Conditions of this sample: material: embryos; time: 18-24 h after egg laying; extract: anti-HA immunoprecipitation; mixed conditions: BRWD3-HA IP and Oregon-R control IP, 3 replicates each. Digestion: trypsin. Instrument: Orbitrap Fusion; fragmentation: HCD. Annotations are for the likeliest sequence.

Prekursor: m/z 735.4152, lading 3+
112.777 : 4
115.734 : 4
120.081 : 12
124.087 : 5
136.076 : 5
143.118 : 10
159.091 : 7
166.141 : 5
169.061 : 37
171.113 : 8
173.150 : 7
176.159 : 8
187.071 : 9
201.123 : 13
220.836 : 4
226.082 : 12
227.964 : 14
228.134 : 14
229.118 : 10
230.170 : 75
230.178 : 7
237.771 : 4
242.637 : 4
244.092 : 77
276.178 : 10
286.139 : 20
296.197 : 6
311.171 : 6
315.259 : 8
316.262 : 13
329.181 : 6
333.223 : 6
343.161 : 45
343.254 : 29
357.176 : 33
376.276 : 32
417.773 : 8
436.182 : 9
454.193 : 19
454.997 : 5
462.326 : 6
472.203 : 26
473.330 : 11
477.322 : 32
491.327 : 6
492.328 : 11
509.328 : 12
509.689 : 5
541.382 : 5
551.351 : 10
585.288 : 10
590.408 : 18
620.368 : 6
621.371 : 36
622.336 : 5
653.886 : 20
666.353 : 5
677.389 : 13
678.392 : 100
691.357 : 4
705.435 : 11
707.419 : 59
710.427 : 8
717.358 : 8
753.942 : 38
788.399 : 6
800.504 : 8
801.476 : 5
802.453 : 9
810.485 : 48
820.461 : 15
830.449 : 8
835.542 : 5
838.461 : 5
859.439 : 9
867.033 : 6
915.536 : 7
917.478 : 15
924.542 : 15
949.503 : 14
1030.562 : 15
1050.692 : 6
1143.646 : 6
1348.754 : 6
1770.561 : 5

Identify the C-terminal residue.
K = lysine.

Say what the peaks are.
244.09 b3, 230.17 cleaved tag, 810.49 y10++, 343.16 internal GGLD, 753.94 y9++, 169.06 b2-H2O, 357.18 b4, 376.28 y1, 477.32 y2, 472.20 b5, 653.89 y7++, 286.14 internal GLD, 454.19 b5-H2O, 590.41 y3, 924.54 y12++, 820.46 y5, 228.13 internal GGL, 949.50 y6, 226.08 b3-H2O, 705.44 y4, 585.29 b6, 802.45 y5-H2O, 187.07 b2, 717.36 internal K[TMT6plex]EDD, 710.43 y8++, 915.54 y12-H2O++, 867.03 y11++, 329.18 a4, 801.48 y10-H2O++

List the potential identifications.
[Acetyl]-SGGLDILSLK[TMT6plex]EDDITK[TMT6plex]
Reliability: 90%

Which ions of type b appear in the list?
b2, b3, b4, b5 and b6.

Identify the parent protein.
Small ribosomal subunit protein uS2 (sta, P38979), residues 2 to 17; it is shared, with other genes numbering 1.

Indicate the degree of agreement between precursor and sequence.
With a calculated m/z of 735.4191, the error comes to -5.2 ppm.